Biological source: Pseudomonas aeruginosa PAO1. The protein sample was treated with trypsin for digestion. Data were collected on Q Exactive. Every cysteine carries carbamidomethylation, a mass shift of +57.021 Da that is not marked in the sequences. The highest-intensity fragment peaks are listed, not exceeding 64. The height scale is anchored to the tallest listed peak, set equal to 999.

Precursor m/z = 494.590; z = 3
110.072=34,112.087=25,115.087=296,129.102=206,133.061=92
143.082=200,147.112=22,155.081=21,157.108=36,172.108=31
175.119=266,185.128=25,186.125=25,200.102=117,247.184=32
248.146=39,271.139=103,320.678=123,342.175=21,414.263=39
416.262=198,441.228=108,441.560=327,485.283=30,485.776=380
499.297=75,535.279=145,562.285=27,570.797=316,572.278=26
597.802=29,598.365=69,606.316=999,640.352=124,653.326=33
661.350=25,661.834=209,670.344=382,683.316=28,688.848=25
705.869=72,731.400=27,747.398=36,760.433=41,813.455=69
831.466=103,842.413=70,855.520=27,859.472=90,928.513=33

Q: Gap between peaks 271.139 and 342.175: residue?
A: Subtraction gives 71.036, which matches the residue mass of alanine (A) (71.037).

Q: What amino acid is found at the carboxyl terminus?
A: That is arginine (R).

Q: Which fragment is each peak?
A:
- Imm-H, 110.07
- Imm-R-NH3, 112.09
- a(2), 115.09
- b(2), 143.08
- y(1)-H2O, 157.11
- int AQ-CO, 172.11
- y(1), 175.12
- int AI, 185.13
- int AQ, 200.10
- b(3), 271.14
- y(6)²⁺, 320.68
- b(4), 342.18
- y(4), 416.26
- y(10)²⁺, 535.28
- y(11)-NH3²⁺, 562.29
- y(11)²⁺, 570.80
- y(12)-NH3²⁺, 597.80
- y(12)²⁺, 606.32
- y(6), 640.35
- y(13)-NH3²⁺, 661.83
- y(13)²⁺, 670.34
- y(14)²⁺, 705.87
- b(9), 842.41

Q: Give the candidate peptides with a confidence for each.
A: AAQAAGRTDSHGAIR - 99%

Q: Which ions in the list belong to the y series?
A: y1, y4, y6, y10, y11, y12, y13 and y14.